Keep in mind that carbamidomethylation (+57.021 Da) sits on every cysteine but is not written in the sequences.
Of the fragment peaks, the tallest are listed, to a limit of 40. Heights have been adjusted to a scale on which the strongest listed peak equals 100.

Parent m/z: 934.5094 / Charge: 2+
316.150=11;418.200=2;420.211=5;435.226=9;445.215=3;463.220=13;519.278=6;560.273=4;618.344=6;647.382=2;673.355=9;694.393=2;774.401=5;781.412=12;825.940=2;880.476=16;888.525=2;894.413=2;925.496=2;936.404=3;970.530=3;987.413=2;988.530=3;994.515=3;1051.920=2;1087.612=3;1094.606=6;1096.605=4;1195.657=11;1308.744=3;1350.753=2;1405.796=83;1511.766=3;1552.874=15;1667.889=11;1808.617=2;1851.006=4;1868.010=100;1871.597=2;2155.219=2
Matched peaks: 420.211 is y4; 519.278 is y5; 618.344 is y6; 781.412 is y7; 880.476 is y8; 1094.606 is y9; 1195.657 is y10; 1308.744 is y11; 1405.796 is y12; 1552.874 is y13; 1667.889 is y14; 316.150 is b3; 463.220 is b4; 560.273 is b5; 673.355 is b6; 774.401 is b7; 988.530 is b8; 1087.612 is b9; 694.393 is y12-H2O²⁺; 825.940 is y14-NH3²⁺; 445.215 is b4-H2O; 970.530 is b8-H2O; 435.226 is a4; 925.496 is precursor-H2O²⁺; 1868.010 is precursor
Possible peptides: {"SIDFPLTK[+86.0368]VYVVEGSK": "90%"}
Modifications: hydroxyisobutyrylation on K8
Monoisotopic mass: 1866.9979 Da
Error: +3.4 ppm
Matched intensity: 91%
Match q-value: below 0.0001
Protein match: CAAX prenyl protease 1 homolog (Zmpste24, Q80W54)
Residues: 244-259
Species: Mus musculus
Order taken from the database: S1-I2, E13-K16

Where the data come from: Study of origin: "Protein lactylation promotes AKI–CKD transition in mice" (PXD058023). Sample organism: Mus musculus. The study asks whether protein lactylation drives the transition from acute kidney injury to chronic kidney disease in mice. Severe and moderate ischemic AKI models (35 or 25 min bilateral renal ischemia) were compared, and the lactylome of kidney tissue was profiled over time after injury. Sample details: material: kidney. Protease for the digest: trypsin. Note that the instrument was timsTOF Pro. The software merged each recognised isotope cluster into one peak at charge 1.